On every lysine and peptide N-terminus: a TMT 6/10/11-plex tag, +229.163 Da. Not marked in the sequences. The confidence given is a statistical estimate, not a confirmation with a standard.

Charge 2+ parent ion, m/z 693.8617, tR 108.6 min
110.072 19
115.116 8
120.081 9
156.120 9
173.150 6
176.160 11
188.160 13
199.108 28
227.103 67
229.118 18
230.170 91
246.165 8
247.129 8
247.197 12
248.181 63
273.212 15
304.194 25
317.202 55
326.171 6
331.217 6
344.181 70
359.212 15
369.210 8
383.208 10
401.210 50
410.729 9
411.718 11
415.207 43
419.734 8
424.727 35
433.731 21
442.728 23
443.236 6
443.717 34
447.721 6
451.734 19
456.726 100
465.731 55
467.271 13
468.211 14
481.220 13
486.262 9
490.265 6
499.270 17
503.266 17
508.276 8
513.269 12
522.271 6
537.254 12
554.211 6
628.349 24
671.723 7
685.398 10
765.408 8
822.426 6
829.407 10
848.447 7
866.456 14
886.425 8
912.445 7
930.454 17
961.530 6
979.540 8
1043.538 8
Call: SLM[+15.9949]DHTIPEV (prob. 95%)
Elemental formula: C57[13C]4H100N13[15N]O20S | Explained intensity: 46% | Backbone bonds with an ion: 5 of 9 | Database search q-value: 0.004 | Species: Homo sapiens | Observed mass: 1385.709 Da
Assigned peaks:
247.129	y2
344.181	y3
317.202	b1
829.407	b5
415.207	b5^2+
930.454	b6
465.731	b6^2+
1043.538	b7
522.271	b7^2+
229.118	y2-H2O
326.171	y3-H2O
628.349	b4-CH4SO
765.408	b5-CH4SO
866.456	b6-CH4SO
912.445	b6-H2O
456.726	b6-H2O^2+
979.540	b7-CH4SO
513.269	b7-H2O^2+
110.072	imm(H)
230.170	tag ion

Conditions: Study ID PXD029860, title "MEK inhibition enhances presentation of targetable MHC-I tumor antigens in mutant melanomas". Source species: Homo sapiens. Sample conditions: strain: SK-MEL-5; material: melanoma cells. Protease used: trypsin. Acquired on Orbitrap Exploris 480 with HCD.